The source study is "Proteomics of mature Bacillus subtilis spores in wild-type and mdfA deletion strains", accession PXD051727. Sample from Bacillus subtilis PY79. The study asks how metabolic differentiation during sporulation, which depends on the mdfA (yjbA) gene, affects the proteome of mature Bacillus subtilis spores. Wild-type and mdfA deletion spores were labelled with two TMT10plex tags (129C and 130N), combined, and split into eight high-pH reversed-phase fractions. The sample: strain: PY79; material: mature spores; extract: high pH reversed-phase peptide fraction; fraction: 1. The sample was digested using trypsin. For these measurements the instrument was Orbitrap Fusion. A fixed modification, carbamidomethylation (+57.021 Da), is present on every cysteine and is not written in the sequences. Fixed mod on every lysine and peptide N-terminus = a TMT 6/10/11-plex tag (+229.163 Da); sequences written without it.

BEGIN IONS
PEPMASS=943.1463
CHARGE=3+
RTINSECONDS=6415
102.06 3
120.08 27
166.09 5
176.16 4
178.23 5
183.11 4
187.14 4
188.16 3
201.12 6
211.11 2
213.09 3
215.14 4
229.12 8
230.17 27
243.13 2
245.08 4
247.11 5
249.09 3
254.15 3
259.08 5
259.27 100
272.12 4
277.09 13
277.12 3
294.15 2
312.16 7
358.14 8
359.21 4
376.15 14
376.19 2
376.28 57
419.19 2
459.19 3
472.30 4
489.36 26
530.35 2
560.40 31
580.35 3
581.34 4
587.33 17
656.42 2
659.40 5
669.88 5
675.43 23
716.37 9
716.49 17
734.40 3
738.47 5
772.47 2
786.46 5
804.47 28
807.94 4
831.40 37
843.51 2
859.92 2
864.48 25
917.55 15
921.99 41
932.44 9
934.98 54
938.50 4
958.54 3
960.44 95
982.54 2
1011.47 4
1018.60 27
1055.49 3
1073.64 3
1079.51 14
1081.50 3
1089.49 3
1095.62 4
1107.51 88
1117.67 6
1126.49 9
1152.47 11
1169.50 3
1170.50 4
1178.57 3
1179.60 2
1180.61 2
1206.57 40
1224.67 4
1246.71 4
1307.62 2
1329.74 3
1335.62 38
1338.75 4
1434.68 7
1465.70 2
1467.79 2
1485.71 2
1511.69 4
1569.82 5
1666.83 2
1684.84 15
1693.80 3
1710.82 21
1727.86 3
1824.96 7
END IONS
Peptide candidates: {"ELDEDEFVEVM(+15.99)EVTLEDALK": 0.99}
PTMs: oxidation on M11
Calculated mass: 2826.4138 Da
Error: +1.1 ppm
Bonds covered: 19 of 19
Protein: ADP-ribose pyrophosphatase (nudF, P54570)
Position in protein: 137-156
Organism: Bacillus subtilis
Peak identities: 102.06 (immonium E), 120.08 (immonium F), 183.11 (internal VT-H2O), 187.14 (internal TL-CO), 201.12 (internal VT), 215.14 (internal TL), 229.12 (internal LD), 230.17 (cleaved tag), 243.13 (internal LE), 245.08 (internal DE), 247.11 (internal VM(+15.99)), 249.09 (internal M(+15.99)E-CO), 259.08 (internal M(+15.99)E-H2O), 277.09 (internal M(+15.99)E), 277.12 (internal EF), 358.14 (internal EVM(+15.99)-H2O), 359.21 (b(1)), 376.15 (internal EVM(+15.99)), 376.19 (internal EFV), 376.28 (y(1)), 472.30 (b(2)), 489.36 (y(2)), 560.40 (y(3)), 587.33 (b(3)), 675.43 (y(4)), 716.37 (b(4)), 786.46 (y(5)-H2O), 804.47 (y(5)), 831.40 (b(5)), 917.55 (y(6)), 932.44 (a(6)), 960.44 (b(6)), 1018.60 (y(7)), 1079.51 (a(7)), 1089.49 (b(7)-H2O), 1107.51 (b(7)), 1117.67 (y(8)), 1178.57 (y(18) 2+), 1206.57 (b(8)), 1246.71 (y(9)), 1307.62 (a(9)), 1329.74 (y(10)-CH4SO), 1335.62 (b(9)), 1434.68 (b(10))